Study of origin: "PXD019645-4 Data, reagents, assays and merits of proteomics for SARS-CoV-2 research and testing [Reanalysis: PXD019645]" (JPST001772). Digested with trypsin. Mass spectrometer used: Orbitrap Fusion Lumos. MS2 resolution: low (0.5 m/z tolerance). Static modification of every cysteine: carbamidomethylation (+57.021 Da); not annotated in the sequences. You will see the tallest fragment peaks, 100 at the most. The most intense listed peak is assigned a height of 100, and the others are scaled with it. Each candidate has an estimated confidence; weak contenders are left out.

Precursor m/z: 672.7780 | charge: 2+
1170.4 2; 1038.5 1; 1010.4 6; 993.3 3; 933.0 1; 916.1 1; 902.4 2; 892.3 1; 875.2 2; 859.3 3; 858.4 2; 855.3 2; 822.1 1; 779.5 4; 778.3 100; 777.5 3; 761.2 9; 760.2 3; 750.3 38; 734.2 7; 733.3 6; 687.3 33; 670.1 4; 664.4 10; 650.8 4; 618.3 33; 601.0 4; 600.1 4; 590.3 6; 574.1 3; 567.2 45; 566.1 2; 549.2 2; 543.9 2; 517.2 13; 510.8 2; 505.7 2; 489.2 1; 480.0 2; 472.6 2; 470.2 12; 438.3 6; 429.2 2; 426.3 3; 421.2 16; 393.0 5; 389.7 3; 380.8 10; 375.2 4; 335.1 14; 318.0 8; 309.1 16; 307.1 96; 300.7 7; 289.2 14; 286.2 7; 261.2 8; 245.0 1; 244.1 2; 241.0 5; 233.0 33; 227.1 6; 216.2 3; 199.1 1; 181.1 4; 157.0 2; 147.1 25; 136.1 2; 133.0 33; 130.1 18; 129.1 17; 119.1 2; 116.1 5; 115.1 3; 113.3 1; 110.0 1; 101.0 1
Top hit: REACTCPYCK
Match confidence: secure, 99%
Other candidates: none in contention
Chemical formula: C53H85N17O18S3 | Calculated mass: 1343.5421 Da | Error: -0.5 ppm | Share of listed intensity explained: 60% | Cleavages seen: 7 of 9 | Measured neutral mass: 1343.541 Da | Order taken from the database: R1-E2, A3-C4
Matched peaks: 129.1 a1+ or y1-H2O+, 130.1 y1-NH3+, 136.1 Imm-Y, 147.1 y1+, 286.2 b2+, 289.2 y2-H2O+, 307.1 y2+, 380.8 b6-H2O++, 470.2 y3+, 517.2 b4+, 567.2 y4+, 590.3 a5+, 618.3 b5+, 750.3 a6+, 760.2 b6-H2O+, 761.2 b6-NH3+, 778.3 b6+, 779.5 b6+ 13C, 858.4 b7-NH3+, 1010.4 a8+